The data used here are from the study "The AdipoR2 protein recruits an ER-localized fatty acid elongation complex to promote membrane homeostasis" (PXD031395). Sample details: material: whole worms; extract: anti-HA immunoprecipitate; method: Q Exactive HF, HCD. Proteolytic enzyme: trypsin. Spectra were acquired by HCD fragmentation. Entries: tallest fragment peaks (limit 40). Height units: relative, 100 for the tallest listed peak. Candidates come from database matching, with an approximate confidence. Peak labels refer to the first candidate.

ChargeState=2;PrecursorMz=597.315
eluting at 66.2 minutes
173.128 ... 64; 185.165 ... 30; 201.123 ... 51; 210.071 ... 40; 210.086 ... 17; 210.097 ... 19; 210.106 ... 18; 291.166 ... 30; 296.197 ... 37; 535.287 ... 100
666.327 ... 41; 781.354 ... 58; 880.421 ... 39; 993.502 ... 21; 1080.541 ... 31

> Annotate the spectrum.
- y3 +GSK, 291.166
- y5 +PF, 535.287
- y6 +M, 666.327
- y7 +D, 781.354
- y8 +V, 880.421
- y9 +L, 993.502
- y10 +S, 1080.541
- b2 +IS, 201.123
- b3-H2O, 296.197
- a2, 173.128

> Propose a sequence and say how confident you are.
ISLVDMPFGSK
Confidence: 99%

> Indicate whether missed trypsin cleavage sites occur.
None present.

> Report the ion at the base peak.
Peak at m/z 535.287, assigned y5: the last 5 residues (PFGSK), charge 1+.

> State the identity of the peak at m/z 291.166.
Assignment for m/z 291.166: y3, i.e. the last 3 residues (GSK), charge 1+.

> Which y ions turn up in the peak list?
y3, y5, y6, y7, y8, y9 and y10.